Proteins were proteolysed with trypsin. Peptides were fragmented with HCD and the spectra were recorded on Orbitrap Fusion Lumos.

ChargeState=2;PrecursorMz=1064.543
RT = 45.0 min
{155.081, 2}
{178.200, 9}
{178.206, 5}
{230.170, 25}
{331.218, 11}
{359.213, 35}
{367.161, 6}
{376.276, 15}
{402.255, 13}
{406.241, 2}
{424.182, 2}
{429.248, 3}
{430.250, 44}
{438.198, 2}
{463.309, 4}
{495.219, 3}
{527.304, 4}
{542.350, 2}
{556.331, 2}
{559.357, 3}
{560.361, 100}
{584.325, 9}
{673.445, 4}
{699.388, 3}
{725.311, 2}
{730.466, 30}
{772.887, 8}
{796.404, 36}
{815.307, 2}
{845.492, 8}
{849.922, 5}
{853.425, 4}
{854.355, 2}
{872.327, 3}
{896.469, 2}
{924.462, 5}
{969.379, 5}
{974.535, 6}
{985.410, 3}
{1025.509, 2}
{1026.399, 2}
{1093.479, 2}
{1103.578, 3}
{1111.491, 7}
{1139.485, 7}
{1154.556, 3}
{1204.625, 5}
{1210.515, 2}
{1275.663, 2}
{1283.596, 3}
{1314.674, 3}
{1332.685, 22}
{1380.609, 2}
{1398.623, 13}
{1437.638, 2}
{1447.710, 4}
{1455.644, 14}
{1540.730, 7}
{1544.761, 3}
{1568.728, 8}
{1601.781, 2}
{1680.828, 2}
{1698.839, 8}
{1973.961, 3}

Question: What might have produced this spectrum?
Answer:
#1 (tmt)-EAPGPN(deam)GATEEDGIPSK(tmt) (99%)

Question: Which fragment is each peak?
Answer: y_1 376.276; y_2 463.309; y_3 560.361; y_4 673.445; y_5 730.466; y_6 845.492; y_7 974.535; y_8 1103.578; y_9 1204.625; y_10 1275.663; y_11 1332.685; y_12 1447.710; y_13 1544.761; y_13^2 772.887; y_14 1601.781; y_15 1698.839; y_15^2 849.922; b_1 359.213; b_2 430.250; b_3 527.304; b_4 584.325; b_6 796.404; b_7 853.425; b_8 924.462; b_9 1025.509; b_10 1154.556; b_11 1283.596; b_12 1398.623; b_13 1455.644; b_14 1568.728; y_3-H2O 542.350; y_11-H2O 1314.674; y_15-H2O 1680.828; b_12-H2O 1380.609; b_13-H2O 1437.638; a_1 331.218; a_2 402.255; a_4 556.331; a_8 896.469; a_14 1540.730; int. PG 155.081; int. PGPN(deam) 367.161; int. PGPN(deam)G 424.182; int. PGPN(deam)GA 495.219; cleaved tag 230.170

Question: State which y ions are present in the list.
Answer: y1, y2, y3, y4, y5, y6, y7, y8, y9, y10, y11, y12, y13, y14 and y15.

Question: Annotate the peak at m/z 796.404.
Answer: The peak at m/z 796.404 comes from b_6, that is, the first 6 residues (EAPGPN), charge 1+.

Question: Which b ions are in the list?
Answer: b1, b2, b3, b4, b6, b7, b8, b9, b10, b11, b12, b13 and b14.

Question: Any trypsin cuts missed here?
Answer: Zero.